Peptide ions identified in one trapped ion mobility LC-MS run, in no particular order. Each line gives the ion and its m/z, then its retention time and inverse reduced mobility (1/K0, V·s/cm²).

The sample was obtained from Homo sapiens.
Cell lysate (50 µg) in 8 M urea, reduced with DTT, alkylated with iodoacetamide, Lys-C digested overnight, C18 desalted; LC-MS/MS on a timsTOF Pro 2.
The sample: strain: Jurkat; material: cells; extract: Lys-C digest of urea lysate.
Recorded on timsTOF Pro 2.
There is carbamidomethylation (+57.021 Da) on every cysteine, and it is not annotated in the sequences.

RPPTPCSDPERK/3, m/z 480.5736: 13.3 min, 1/K0 0.716
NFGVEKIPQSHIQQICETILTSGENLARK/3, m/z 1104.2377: 40.1 min, 1/K0 1.244
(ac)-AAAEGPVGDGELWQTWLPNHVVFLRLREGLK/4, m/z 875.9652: 48.5 min, 1/K0 0.916
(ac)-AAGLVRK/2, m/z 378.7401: 21.7 min, 1/K0 0.720
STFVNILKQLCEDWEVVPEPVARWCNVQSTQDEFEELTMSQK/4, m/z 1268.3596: 54.1 min, 1/K0 1.118
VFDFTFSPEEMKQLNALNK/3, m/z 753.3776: 42.9 min, 1/K0 0.888
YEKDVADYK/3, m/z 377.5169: 17.3 min, 1/K0 0.731
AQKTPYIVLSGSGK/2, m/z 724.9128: 25.9 min, 1/K0 0.972
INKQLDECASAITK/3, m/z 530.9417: 22.8 min, 1/K0 0.759
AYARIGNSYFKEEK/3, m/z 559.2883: 22.8 min, 1/K0 0.835
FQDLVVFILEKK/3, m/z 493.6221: 44.0 min, 1/K0 0.782
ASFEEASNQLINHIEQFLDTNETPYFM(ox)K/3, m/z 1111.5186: 55.3 min, 1/K0 1.052
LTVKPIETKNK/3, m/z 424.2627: 17.6 min, 1/K0 0.747
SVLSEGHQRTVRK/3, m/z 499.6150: 13.2 min, 1/K0 0.752
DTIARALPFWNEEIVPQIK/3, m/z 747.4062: 45.5 min, 1/K0 0.912
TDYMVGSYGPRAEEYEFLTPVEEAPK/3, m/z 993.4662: 39.3 min, 1/K0 0.952
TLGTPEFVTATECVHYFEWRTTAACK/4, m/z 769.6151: 39.9 min, 1/K0 0.972
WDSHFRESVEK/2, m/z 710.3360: 21.7 min, 1/K0 0.963
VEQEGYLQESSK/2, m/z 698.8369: 21.2 min, 1/K0 0.942
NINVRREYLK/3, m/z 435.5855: 19.9 min, 1/K0 0.718
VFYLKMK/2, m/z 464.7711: 27.9 min, 1/K0 0.804
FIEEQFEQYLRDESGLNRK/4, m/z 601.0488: 38.6 min, 1/K0 0.816
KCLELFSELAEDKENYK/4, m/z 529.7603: 33.1 min, 1/K0 0.773
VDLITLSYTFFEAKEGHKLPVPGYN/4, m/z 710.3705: 48.6 min, 1/K0 0.927